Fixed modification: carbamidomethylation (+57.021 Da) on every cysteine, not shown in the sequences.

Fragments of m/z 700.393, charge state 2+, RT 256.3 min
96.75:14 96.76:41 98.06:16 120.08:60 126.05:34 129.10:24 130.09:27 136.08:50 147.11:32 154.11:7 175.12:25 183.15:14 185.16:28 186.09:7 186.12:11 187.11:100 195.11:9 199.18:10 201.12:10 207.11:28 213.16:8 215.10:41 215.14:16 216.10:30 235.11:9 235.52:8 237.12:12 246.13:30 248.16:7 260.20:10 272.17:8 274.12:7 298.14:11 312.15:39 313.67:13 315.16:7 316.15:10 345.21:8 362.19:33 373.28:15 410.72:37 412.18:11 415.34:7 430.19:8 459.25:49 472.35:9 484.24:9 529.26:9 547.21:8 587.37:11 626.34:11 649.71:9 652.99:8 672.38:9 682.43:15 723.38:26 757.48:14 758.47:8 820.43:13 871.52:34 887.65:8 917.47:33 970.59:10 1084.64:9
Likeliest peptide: DVTNVNGIDVLIK (99%)
Modified residues: none | Elemental formula: C61H106N16O21 | Theoretical neutral mass: 1398.7718 Da | Share of listed intensity explained: 31% | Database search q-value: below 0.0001 | Measured neutral mass: 1398.771 Da | Residues whose order the peaks leave open: D1-V2, G7-I8
Identified fragments:
  129.10 y1-H2O
  130.09 y1-NH3
  147.11 y1
  187.11 a2
  215.10 b2
  260.20 y2
  298.14 b3-H2O
  316.15 b3
  373.28 y3
  412.18 b4-H2O
  430.19 b4
  472.35 y4
  529.26 b5
  587.37 y5
  757.48 y7
  871.52 y8
  970.59 y9
  1084.64 y10

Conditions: The sample is from Trichoplax sp. H2. The digestion used trypsin. Spectra were acquired by HCD fragmentation; the instrument was Q Exactive.